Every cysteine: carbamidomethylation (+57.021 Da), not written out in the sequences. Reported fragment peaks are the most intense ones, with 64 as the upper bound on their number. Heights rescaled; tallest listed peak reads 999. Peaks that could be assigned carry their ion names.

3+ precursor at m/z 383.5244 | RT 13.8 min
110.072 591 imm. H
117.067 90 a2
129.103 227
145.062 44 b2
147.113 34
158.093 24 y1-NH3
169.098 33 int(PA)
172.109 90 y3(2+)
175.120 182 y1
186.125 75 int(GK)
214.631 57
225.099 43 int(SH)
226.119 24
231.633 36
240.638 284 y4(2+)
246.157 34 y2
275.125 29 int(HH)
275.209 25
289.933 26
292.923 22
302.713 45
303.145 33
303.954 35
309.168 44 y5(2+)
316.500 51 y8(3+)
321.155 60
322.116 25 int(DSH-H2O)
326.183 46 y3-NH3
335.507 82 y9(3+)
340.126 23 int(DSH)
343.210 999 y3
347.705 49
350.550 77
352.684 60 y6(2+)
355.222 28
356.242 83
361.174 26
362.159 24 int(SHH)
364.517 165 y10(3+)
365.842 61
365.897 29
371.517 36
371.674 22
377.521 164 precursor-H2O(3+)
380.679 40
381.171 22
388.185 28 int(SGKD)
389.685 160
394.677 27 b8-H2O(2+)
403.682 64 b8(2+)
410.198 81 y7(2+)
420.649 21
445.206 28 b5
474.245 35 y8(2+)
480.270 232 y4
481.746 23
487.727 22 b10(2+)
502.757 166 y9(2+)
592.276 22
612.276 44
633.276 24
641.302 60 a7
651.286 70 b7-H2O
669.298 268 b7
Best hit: GSGKDSHHPAR
Confidence: almost certain
PTMs: none
Theoretical neutral mass: 1147.5483 Da
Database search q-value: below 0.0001
Source protein: Myelin basic protein (MBP, P02686)
Location: 189-199
Precursor neutral mass: 1147.551 Da

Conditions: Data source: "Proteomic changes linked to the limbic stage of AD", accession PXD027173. Sample: Homo sapiens. Sample details: material: brain tissue, perirhinal cortex; clinical group: Alzheimer's disease (Braak stage III-IV); extract: Fe(III)-IMAC phosphopeptide enrichment. Cleavage enzyme: trypsin. Which instrument and fragmentation? Q Exactive HF and HCD.